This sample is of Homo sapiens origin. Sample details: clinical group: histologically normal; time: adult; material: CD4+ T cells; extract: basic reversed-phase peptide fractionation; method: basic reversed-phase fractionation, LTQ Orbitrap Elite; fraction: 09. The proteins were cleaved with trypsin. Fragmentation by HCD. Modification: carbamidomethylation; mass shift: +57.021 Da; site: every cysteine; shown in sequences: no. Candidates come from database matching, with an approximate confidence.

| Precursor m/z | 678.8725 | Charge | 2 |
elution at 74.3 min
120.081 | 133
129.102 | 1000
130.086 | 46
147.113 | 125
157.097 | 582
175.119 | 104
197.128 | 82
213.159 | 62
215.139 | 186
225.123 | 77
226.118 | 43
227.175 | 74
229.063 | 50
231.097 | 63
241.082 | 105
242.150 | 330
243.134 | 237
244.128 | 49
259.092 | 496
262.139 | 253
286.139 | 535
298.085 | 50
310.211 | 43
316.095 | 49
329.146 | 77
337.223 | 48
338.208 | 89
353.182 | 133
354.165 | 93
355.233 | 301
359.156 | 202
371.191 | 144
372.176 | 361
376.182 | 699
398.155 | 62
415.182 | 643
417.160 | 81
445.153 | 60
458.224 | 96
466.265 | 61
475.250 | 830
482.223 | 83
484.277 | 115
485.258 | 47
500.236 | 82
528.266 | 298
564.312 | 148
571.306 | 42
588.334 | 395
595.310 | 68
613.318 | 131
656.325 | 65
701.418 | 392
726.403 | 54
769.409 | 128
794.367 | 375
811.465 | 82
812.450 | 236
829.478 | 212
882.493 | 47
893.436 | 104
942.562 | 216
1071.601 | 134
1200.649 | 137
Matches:
* [+43.0058]-IEELQLIVNDK (0.99)
Theoretical neutral mass: 1355.7296 Da | Error: +0.6 ppm | Organism: Homo sapiens | Measured neutral mass: 1355.730 Da
Assigned peaks:
120.081 | 133 = ?
129.102 | 1000 = a1
130.086 | 46 = y1-NH3
147.113 | 125 = y1
157.097 | 582 = b1
175.119 | 104 = ?
197.128 | 82 = ?
213.159 | 62 = int. IV
215.139 | 186 = int. EL-CO
225.123 | 77 = int. EL-H2O
226.118 | 43 = ?
227.175 | 74 = int. LI
229.063 | 50 = ?
231.097 | 63 = int. EE-CO
241.082 | 105 = int. EE-H2O
242.150 | 330 = int. LQ
243.134 | 237 = int. EL
244.128 | 49 = y2-H2O
259.092 | 496 = int. EE
262.139 | 253 = y2
286.139 | 535 = b2
298.085 | 50 = ?
310.211 | 43 = ?
316.095 | 49 = ?
329.146 | 77 = int. VND
337.223 | 48 = ?
338.208 | 89 = ?
353.182 | 133 = int. ELQ-H2O
354.165 | 93 = int. EEL-H2O
355.233 | 301 = int. LQL
359.156 | 202 = y3-NH3
371.191 | 144 = int. ELQ
372.176 | 361 = int. EEL
376.182 | 699 = y3
398.155 | 62 = ?
415.182 | 643 = b3
417.160 | 81 = ?
445.153 | 60 = ?
458.224 | 96 = y4-NH3
466.265 | 61 = ?
475.250 | 830 = y4
482.223 | 83 = ?
484.277 | 115 = int. ELQL
485.258 | 47 = ?
500.236 | 82 = int. EELQ
528.266 | 298 = b4
564.312 | 148 = ?
571.306 | 42 = y5-NH3
588.334 | 395 = y5
595.310 | 68 = ?
613.318 | 131 = ?
656.325 | 65 = b5
701.418 | 392 = y6
726.403 | 54 = ?
769.409 | 128 = b6
794.367 | 375 = ?
811.465 | 82 = y7-H2O
812.450 | 236 = y7-NH3
829.478 | 212 = y7
882.493 | 47 = b7
893.436 | 104 = ?
942.562 | 216 = y8
1071.601 | 134 = y9
1200.649 | 137 = y10